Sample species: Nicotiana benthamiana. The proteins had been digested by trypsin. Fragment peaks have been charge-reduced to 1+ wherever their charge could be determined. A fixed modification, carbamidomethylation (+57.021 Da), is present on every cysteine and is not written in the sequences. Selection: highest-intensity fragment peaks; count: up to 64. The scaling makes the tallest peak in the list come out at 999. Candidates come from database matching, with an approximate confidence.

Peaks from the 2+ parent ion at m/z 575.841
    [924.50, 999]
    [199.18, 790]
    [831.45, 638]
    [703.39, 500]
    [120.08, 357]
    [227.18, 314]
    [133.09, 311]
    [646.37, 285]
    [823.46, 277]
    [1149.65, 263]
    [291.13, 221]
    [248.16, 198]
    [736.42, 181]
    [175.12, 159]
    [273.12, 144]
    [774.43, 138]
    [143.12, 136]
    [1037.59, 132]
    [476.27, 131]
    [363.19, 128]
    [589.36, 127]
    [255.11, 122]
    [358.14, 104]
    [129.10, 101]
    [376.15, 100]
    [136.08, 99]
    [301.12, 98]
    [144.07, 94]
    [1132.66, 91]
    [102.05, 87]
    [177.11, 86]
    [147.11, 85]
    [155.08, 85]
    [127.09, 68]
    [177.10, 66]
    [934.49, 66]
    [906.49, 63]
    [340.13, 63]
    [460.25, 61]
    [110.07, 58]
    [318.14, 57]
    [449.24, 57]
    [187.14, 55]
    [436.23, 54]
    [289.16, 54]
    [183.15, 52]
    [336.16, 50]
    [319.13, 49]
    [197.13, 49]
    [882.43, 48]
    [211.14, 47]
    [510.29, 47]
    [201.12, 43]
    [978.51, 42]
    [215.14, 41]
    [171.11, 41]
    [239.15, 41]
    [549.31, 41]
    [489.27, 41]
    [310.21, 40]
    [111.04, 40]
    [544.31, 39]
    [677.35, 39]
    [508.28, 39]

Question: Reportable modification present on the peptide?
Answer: No, none.

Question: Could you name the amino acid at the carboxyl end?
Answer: Lysine (K)

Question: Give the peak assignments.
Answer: 147.11 (y1+ +K), 248.16 (y2+ +T), 363.19 (y3+ +D), 476.27 (y4+ +L), 589.36 (y5+ +L), 736.42 (y6+ +F), 823.46 (y7+ +S), 924.50 (y8+ +T), 1037.59 (y9+ +L), 227.18 (b2+ +LL), 129.10 (y1-H2O+), 906.49 (y8-H2O+), 510.29 (y9-H2O++), 310.21 (b3-H2O+), 544.31 (b5-H2O+), 199.18 (a2+), 187.14 (internal-LT-CO), 197.13 (internal-LT-H2O), 215.14 (internal-LT), 318.14 (internal-TSF-H2O), 336.16 (internal-TSF), 449.24 (internal-LTSF), 489.27 (internal-FLLD), 120.08 (F immonium)

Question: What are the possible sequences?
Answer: LLTSFLLDTK, 99%

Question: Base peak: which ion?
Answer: The peak at m/z 924.50 comes from y8+, that is, the last 8 residues (TSFLLDTK), charge 1+.